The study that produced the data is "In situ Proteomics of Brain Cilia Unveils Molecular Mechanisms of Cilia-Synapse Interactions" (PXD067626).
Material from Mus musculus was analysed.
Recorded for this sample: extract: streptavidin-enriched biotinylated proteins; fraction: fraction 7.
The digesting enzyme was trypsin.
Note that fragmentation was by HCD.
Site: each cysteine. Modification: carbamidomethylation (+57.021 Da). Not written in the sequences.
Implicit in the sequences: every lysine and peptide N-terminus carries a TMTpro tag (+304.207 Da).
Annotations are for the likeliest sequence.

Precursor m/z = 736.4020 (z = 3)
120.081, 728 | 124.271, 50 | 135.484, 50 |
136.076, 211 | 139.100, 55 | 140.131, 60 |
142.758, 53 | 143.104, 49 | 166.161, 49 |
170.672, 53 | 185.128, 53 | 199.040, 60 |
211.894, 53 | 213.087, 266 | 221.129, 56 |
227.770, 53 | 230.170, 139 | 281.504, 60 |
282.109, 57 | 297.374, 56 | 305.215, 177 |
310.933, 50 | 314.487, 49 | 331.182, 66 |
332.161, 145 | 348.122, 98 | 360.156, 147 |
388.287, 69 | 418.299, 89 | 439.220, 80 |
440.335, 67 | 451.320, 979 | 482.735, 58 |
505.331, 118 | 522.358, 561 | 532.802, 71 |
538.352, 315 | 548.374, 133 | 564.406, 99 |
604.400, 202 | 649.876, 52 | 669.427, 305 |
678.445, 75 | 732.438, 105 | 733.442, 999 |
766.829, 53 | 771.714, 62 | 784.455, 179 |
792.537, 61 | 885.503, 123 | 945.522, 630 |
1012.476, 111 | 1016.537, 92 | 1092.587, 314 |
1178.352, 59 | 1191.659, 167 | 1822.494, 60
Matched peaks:
y1 +K: 451.320
y2 +A: 522.358
y3 +F: 669.427
y4 +D: 784.455
y5 +T: 885.503
y6 +M: 1016.537
b2 +SL: 505.331
b3 +V: 604.400
b4 +E: 733.442
b6 +PD: 945.522
b7 +F: 1092.587
b8 +V: 1191.659
PD internal: 213.087
MTD internal: 348.122
PDF internal: 360.156
F immonium: 120.081
whole tag: 305.215
Sequence: SLVEPDFVMTDFAK, 99%
Mods: only the fixed ones
Elemental formula: C89[13C]14H161N17[15N]4O29S
Precursor mass error: +0.0 ppm
Protein match: Ubiquitin-like modifier-activating enzyme 1 (Uba1, Q02053)
Organism: Mus musculus
Measured neutral mass: 2206.184 Da
Peptide ends: one end was not made by the enzyme
Order not shown by the fragments: S1-L2, P5-D6